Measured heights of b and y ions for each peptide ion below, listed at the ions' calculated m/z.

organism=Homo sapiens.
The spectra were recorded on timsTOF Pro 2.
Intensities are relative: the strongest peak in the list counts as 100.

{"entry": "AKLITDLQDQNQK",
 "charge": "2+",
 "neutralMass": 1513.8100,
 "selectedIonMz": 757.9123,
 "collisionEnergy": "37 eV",
 "mzs": [313.223, 389.214, 426.307, 517.273, 988.469, 998.552, 1089.517, 1202.601],
 "intensities": [100, 91, 36, 64, 28, 31, 13, 13],
 "ann": ["b3+", "y3+", "b4+", "y4+", "y8+", "b9+", "y9+", "y10+"]}

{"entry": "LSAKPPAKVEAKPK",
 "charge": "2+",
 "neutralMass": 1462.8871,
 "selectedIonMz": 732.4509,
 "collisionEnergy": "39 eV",
 "mzs": [244.166, 372.261, 400.255, 443.298, 497.308, 572.340, 594.361, 665.398, 671.409, 799.504, 870.541, 892.561, 967.594, 1021.604, 1064.646, 1220.736, 1263.778],
 "intensities": [47, 26, 24, 55, 77, 62, 22, 43, 12, 12, 12, 32, 52, 75, 100, 84, 49],
 "ann": ["y2+", "y3+", "b4+", "y4+", "b5+", "y5+", "b6+", "b7+", "y6+", "y7+", "y8+", "b9+", "y9+", "b10+", "y10+", "b12+", "y12+"]}

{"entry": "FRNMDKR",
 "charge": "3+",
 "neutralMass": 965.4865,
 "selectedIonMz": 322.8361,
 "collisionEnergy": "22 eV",
 "mzs": [303.214, 304.177, 410.216, 418.220, 418.241, 549.281],
 "intensities": [100, 55, 99, 54, 86, 77],
 "ann": ["y2+", "b2+", "y6++", "b3+", "y3+", "y4+"]}

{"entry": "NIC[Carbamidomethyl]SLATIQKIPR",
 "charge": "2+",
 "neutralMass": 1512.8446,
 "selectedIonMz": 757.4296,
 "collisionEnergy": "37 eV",
 "mzs": [175.119, 228.134, 272.172, 385.256, 388.165, 475.197, 513.351, 588.281, 641.409, 754.493, 760.366, 855.541, 926.578, 1039.662, 1126.694, 1242.688, 1286.725],
 "intensities": [25, 60, 25, 45, 45, 11, 100, 48, 61, 13, 48, 11, 45, 11, 71, 13, 12],
 "ann": ["y1+", "b2+", "y2+", "y3+", "b3+", "b4+", "y4+", "b5+", "y5+", "y6+", "b7+", "y7+", "y8+", "y9+", "y10+", "b11+", "y11+"]}

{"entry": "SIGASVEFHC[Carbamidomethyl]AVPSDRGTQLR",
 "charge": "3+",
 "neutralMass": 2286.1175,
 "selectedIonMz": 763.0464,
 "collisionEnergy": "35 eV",
 "mzs": [258.145, 329.182, 365.720, 416.214, 466.749, 515.275, 515.282, 564.810, 574.331, 600.328, 644.325, 680.344, 730.432, 748.873, 791.393, 822.407, 886.928, 936.439, 936.463, 979.979, 1015.497, 1029.544, 1044.008, 1088.483, 1159.520, 1258.589],
 "intensities": [50, 50, 49, 44, 27, 52, 48, 73, 70, 100, 10, 57, 21, 67, 37, 39, 82, 10, 25, 11, 61, 11, 84, 19, 59, 40],
 "ann": ["b3+", "b4+", "y6++", "b5+", "y8++", "y9++", "b6+", "y10++", "y5+", "y11++", "b7+", "y12++", "y6+", "y13++", "b8+", "y14++", "y15++", "b18++", "y16++", "y17++", "y18++", "y9+", "y19++", "b10+", "b11+", "b12+"]}

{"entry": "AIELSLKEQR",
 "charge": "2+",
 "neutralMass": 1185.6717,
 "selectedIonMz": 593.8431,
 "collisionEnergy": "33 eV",
 "mzs": [303.178, 314.171, 427.255, 432.220, 560.315, 673.399, 760.431, 873.515, 1002.558],
 "intensities": [79, 30, 21, 30, 49, 57, 62, 100, 35],
 "ann": ["y2+", "b3+", "b4+", "y3+", "y4+", "y5+", "y6+", "y7+", "y8+"]}

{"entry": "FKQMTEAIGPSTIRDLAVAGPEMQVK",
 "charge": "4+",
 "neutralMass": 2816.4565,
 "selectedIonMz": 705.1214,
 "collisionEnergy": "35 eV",
 "mzs": [366.191, 394.702, 404.229, 418.702, 505.280, 634.323, 636.317, 702.863, 707.380, 731.376, 765.360, 788.397, 836.397, 857.961, 859.434, 906.488, 930.488, 934.999, 949.481, 958.503, 980.022, 991.541, 1006.503, 1015.541, 1027.059],
 "intensities": [100, 55, 86, 47, 36, 36, 47, 43, 24, 54, 21, 23, 67, 36, 42, 58, 66, 38, 10, 57, 48, 21, 13, 45, 22],
 "ann": ["y6++", "y7++", "b3+", "b7++", "y4+", "y5+", "b5+", "b13++", "y13++", "y6+", "b6+", "y7+", "b7+", "y16++", "y8+", "y17++", "b17++", "y18++", "b8+", "y9+", "b18++", "y19++", "b9+", "b19++", "y20++"]}